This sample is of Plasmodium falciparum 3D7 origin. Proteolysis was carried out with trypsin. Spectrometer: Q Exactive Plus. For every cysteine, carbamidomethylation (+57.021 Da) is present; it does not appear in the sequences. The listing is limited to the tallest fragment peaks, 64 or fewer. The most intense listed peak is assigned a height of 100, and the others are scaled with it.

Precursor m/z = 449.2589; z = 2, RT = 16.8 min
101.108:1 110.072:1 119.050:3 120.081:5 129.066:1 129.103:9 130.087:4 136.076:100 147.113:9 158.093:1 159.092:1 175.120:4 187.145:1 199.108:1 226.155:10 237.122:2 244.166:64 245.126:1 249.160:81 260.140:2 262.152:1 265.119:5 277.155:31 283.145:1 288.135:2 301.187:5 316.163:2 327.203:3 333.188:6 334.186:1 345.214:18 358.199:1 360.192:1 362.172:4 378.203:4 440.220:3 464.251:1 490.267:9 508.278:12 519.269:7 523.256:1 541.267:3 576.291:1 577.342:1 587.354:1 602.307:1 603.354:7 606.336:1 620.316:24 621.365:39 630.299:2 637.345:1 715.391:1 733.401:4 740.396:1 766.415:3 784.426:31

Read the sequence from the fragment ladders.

The uncharged mass of the precursor at m/z 449.2589 (2+) is 896.503 Da.

Reading from the C-terminal end, the y series starts at water plus a proton (19.018):
y1 147.113: +128.095 = K
y2 244.166: +97.053 = P
y3 345.214: +101.048 = T
y4 508.278: +163.064 = Y
y5 621.365: +113.087 = L/I
y6 784.426: +163.061 = Y
What is left from the last y ion to MH+: 113.08 = L/I

Calculated mass 896.501 Da; matched peptide IYIYTPK. Telling L from I takes more than these masses.

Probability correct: 0.99
Matched peaks: 147.113: y1 +K, 244.166: y2 +P, 345.214: y3 +T, 508.278: y4 +Y, 621.365: y5 +I, 784.426: y6 +Y, 277.155: b2 +IY, 129.103: y1-H2O, 130.087: y1-NH3, 226.155: y2-H2O, 327.203: y3-H2O, 490.267: y4-H2O, 603.354: y5-H2O, 766.415: y6-H2O, 249.160: a2, 199.108: int TP, 237.122: int YT-CO, 265.119: int YT, 360.192: int IYT-H2O, 362.172: int YTP, 378.203: int IYT, 440.220: int YIY, 541.267: int YIYT, 101.108: immonium K, 136.076: immonium Y